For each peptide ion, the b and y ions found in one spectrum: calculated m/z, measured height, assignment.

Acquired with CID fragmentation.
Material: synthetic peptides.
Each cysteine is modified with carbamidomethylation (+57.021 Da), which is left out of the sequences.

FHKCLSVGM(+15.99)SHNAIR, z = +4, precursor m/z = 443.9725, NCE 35
138.415 1 b3^3
143.071 1 b2^2
175.119 10 y1
180.124 1 y3^2
204.119 1 y5^3
207.118 1 b3^2
229.453 1 b5^3
233.130 3 y6^3
237.145 1 y4^2
258.464 2 b6^3
282.141 1 y7^3
285.135 41 b2
287.134 6 b4^2
288.203 9 y2
291.486 1 b7^3
301.148 2 y8^3
305.675 10 y5^2
310.494 1 b8^3
334.171 5 y9^3
343.676 32 b5^2
349.191 10 y6^2
359.240 18 y3
359.505 18 b9^3
363.182 5 y10^3
387.192 27 b6^2
388.516 3 b10^3
422.708 29 y7^2
436.726 31 b7^2
451.219 67 y8^2
454.220 3 y12^3
465.237 2 b8^2
473.283 45 y4
495.896 9 b13^3
496.919 86 y13^3
500.753 96 y9^2
538.754 2 b9^2
544.269 100 y10^2
573.260 7 b4
582.270 1 b10^2
600.811 14 y11^2
610.342 10 y5
650.800 2 b11^2
680.827 12 y12^2
686.344 6 b5
697.374 10 y6
707.821 1 b12^2
743.340 1 b13^2
744.874 2 y13^2
773.376 3 b6
799.882 1 b14^2
844.409 1 y7
872.445 1 b7
901.431 3 y8
929.466 1 b8
1000.499 1 y9
1087.531 1 y10

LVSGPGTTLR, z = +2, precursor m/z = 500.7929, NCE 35
175.119 1 y1
213.160 22 b2
274.164 1 y5^2
288.203 1 y2
300.192 4 b3
322.690 8 y6^2
351.201 1 y7^2
357.213 3 b4
389.251 2 y3
394.717 17 y8^2
454.266 1 b5
490.298 2 y4
511.287 1 b6
547.320 1 y5
612.335 1 b7
644.373 17 y6
701.394 11 y7
713.383 1 b8
788.426 100 y8
826.467 1 b9
887.495 1 y9

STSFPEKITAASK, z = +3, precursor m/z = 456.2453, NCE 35
147.113 1 y1
153.095 1 y3^2
189.087 8 b2
234.145 1 y2
239.137 1 y5^2
276.119 1 b3
295.679 1 y6^2
305.182 1 y3
359.727 1 y7^2
376.219 3 y4
389.193 1 b7^2
423.187 1 b4
424.248 1 y8^2
445.735 1 b8^2
472.774 12 y9^2
477.267 3 y5
496.258 1 b9^2
520.240 1 b5
546.308 7 y10^2
567.295 2 b11^2
589.824 100 y11^2
590.351 100 y6
610.812 1 b12^2
640.348 3 y12^2
649.283 1 b6
718.446 1 y7
777.378 1 b7
847.488 1 y8
890.462 1 b8
944.541 1 y9
991.509 1 b9